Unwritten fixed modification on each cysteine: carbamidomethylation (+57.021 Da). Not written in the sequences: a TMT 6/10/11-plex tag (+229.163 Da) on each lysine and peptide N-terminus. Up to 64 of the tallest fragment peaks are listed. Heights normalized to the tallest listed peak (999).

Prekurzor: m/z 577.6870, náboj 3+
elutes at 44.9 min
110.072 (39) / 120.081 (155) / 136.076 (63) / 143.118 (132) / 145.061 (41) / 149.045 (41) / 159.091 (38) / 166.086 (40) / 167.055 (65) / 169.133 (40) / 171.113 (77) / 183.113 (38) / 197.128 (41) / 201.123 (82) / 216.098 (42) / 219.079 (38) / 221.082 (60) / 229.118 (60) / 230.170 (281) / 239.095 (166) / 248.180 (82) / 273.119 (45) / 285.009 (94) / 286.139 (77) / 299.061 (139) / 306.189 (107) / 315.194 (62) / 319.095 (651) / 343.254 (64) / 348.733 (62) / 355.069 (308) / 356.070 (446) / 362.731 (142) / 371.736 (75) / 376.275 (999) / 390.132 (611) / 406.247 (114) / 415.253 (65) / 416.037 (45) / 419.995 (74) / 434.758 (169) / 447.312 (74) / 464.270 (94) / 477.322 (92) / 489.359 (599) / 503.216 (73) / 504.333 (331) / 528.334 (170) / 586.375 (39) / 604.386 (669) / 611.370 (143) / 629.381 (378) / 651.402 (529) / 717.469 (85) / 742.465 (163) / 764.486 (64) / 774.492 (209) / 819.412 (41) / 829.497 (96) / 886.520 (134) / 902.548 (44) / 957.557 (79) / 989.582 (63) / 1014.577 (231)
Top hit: IGQTLSGAGLDLK (near certain, 99%)
Modifications: only the fixed ones; Bond coverage: 11 of 12; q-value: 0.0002; Species: Oceanidesulfovibrio marinus; Measured neutral mass: 1730.039 Da
Assignments:
* 143.118 = GL-CO internal
* 145.061 = SG internal
* 171.113 = GL internal
* 183.113 = LS-H2O internal
* 201.123 = LS internal
* 216.098 = SGA internal
* 229.118 = LD internal
* 230.170 = tag ion
* 273.119 = SGAG internal
* 286.139 = GLD internal
* 343.254 = b1
* 376.275 = y1
* 489.359 = y2
* 528.334 = b3
* 586.375 = y3-H2O
* 604.386 = y3
* 611.370 = b4-H2O
* 629.381 = b4
* 717.469 = y4
* 742.465 = b5
* 774.492 = y5
* 829.497 = b6
* 886.520 = b7
* 902.548 = y7
* 957.557 = b8
* 989.582 = y8
* 1014.577 = b9

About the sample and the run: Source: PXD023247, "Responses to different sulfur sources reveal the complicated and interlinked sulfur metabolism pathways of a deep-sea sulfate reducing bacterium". The sample material stems from Oceanidesulfovibrio marinus. Conditions of this sample: run type: fraction series; strain: CS1; material: cells. Enzymatic digestion was performed using trypsin. The instrument was Q Exactive Plus, and the fragmentation method was HCD.